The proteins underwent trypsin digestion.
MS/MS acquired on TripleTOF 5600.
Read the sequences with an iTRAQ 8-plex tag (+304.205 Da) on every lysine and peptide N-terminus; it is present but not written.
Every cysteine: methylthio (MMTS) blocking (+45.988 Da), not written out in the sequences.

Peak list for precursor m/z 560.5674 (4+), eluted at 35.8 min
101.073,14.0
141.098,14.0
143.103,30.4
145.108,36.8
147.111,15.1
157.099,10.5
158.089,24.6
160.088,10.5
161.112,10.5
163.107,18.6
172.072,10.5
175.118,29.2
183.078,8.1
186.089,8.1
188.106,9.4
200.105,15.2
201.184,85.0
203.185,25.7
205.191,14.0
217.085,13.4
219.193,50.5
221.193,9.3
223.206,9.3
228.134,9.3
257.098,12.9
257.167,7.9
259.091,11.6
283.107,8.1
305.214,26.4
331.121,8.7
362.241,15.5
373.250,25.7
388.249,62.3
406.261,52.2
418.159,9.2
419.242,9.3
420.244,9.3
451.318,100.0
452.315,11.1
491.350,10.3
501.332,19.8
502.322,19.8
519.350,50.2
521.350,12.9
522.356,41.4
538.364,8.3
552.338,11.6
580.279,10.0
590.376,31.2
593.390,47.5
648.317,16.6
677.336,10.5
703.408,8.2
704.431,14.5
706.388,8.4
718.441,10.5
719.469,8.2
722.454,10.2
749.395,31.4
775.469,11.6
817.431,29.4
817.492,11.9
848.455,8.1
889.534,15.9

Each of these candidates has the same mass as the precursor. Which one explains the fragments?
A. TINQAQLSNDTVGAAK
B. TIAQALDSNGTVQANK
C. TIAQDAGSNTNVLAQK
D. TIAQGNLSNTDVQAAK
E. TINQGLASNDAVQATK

Pick D, TIAQGNLSNTDVQAAK. Count of matched b and y ions: 5 for A, 5 for B, 5 for C, 8 for D and 3 for E.

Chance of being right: 0.99
Labelled peaks: 305.214 tag ion | 406.261 b1 | 418.159 internal SNTD | 451.318 y1 | 491.350 a2 | 501.332 b2-H2O | 519.350 b2 | 522.356 y2 | 590.376 b3 | 593.390 y3 | 704.431 y4-NH3 | 718.441 b4 | 775.469 b5